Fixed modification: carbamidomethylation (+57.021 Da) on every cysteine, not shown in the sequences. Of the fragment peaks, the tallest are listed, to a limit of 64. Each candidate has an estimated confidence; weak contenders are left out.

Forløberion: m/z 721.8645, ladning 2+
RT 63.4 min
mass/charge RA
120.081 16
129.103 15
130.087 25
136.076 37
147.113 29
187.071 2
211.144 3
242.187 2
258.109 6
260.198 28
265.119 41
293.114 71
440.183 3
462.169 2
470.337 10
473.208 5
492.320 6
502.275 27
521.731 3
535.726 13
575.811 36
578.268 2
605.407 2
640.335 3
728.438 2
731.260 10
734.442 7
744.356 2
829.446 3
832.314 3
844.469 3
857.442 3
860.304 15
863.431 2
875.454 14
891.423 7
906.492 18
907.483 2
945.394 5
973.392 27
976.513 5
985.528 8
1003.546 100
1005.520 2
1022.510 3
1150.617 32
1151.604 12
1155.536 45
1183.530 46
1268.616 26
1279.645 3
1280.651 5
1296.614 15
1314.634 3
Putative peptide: YEFPGDEIPIIK + a sodium ion in place of a proton (+21.982 Da) (site open)
Certainty: 0.90
Protein: Elongation factor Tu (tuf1, Q2YM08)
Position in protein: 156-167
Precursor neutral mass: 1441.714 Da
Ion assignments: y1 (147.113); y2 (260.198); y4 (470.337); y6 (734.442); y8 (906.492); y9 (1003.546); y9^2 (502.275); y10 (1150.617); y10^2 (575.811); y11 (1279.645); y11^2 (640.335); b2 (293.114); b3 (440.183); b7 (860.304); b8 (973.392); b10 (1183.530); b11 (1296.614); y1-18 (129.103); y1-17 (130.087); y2-18 (242.187); y9-18 (985.528); a2 (265.119); a7 (832.314); a8 (945.394); a10 (1155.536); a11 (1268.616); IP internal (211.144); Imm-F (120.081); Imm-Y (136.076)

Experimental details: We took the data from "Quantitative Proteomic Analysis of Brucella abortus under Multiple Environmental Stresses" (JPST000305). Sample from Brucella abortus. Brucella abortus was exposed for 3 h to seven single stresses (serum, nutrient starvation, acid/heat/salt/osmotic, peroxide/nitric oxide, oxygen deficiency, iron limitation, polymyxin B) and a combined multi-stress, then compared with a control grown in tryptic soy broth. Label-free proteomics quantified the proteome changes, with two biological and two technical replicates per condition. Experimental condition: strain: 104-M; material: cells. Protein digestion was performed with trypsin. Acquisition instrument: Q Exactive.